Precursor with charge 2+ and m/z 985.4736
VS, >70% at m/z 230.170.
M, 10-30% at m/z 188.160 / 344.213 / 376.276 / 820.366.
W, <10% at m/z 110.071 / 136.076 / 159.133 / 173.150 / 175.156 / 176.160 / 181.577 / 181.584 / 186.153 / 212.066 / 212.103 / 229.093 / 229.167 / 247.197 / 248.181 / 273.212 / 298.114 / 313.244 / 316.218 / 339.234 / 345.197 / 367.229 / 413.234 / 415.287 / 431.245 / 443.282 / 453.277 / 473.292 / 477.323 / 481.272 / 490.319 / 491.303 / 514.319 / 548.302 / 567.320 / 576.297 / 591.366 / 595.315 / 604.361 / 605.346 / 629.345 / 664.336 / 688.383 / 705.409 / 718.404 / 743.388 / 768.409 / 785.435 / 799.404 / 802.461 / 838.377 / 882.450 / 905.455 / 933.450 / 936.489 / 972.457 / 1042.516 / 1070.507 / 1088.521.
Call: [+229.1629]-NVADNNDS[+79.9663]LNNNK[+229.1629] (high)
Chemical formula: C71[13C]8H131N22[15N]2O32P; Calculated mass: 1968.9308 Da; Precursor mass error: +0.9 ppm; Explained intensity: 56%; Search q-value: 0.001; Order not fixed by the main ion series: N6-D7, S8-L9
Fragment assignments:
- whole tag, 230.170
- a1, 316.218
- b1, 344.213
- y1, 376.276
- a2, 415.287
- b2, 443.282
- y2-NH3, 473.292
- y2, 490.319
- b3, 514.319
- y3, 604.361
- b4, 629.345
- y4, 718.404
- b5, 743.388
- prec-H3PO4²⁺, 936.489
- b7, 972.457

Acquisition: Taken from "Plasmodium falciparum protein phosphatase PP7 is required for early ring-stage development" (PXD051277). Sampled organism(s): Plasmodium falciparum 3D7. The sample: strain: 3D7 DiCre PP7-HA:loxP; material: schizonts (saponin-lysed parasite pellet); medium: RPMI 1640 with Albumax II in human erythrocytes; extract: SMOAC phosphopeptide enrichment, basic reversed-phase fractionation; tmt channels: vehicle (DMSO) vs rapamycin-induced PP7 disruption, 5 each; fraction: fraction 4. The protein sample was treated with trypsin for digestion. Mass spectrometer Orbitrap Eclipse, fragmentation HCD.